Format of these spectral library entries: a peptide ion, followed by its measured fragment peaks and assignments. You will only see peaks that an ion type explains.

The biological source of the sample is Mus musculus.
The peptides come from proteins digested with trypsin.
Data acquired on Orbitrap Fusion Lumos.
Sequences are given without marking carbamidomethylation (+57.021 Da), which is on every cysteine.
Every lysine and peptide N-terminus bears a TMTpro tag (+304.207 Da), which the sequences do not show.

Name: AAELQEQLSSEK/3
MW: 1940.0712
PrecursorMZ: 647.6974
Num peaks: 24
240.0974 124 QE-18 internal
242.1492 56 LQ internal
258.1078 90 QE internal
305.2140 220 whole tag
348.2563 38 a1
376.2508 139 b1
434.2562 115 y5(2+)
447.2878 185 b2
451.3192 648 y1
548.3353 78 a3
562.3524 26 y2-18
576.3302 999 b3
580.3615 127 y2
661.4191 46 a4
667.3934 159 y3
671.4045 28 b4-18
689.4139 429 b4
736.4123 29 y4-18
754.4249 263 y4
789.4779 47 a5
817.4722 251 b5
867.5092 49 y5
946.5136 130 b6
1074.5698 40 b7
Estimated confidence: 0.99

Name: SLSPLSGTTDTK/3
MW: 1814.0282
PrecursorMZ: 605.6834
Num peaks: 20
280.1650 50 LSP-18 internal
298.1756 55 LSP internal
305.2140 317 whole tag
392.2457 159 b1
451.3193 719 y1
477.3352 52 a2
505.3296 229 b2
552.3668 408 y2
564.3653 101 a3
574.3511 626 b3-18
592.3618 999 b3
649.3836 70 y3-18
667.3938 269 y3
750.4288 62 y4-18
768.4410 151 y4
774.5024 95 a5
802.4979 294 b5
889.5289 65 b6
995.5308 59 y7-18
1013.5398 54 y7
Estimated confidence: 0.99

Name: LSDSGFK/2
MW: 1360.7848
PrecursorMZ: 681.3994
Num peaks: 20
120.0805 49 Imm-F
305.2138 999 whole tag
390.3029 586 a1
418.2976 672 b1
451.3190 661 y1
477.3342 60 a2
505.3296 193 b2
598.3868 224 y2
620.3560 825 b3
655.4080 272 y3
679.3909 64 a4
707.3879 195 b4
742.4402 601 y4
746.3978 46 b5-18
764.4091 316 b5
857.4663 178 y5
883.4818 258 a6
911.4735 241 b6
944.4970 384 y6
1361.7880 440 parent
Estimated confidence: 0.99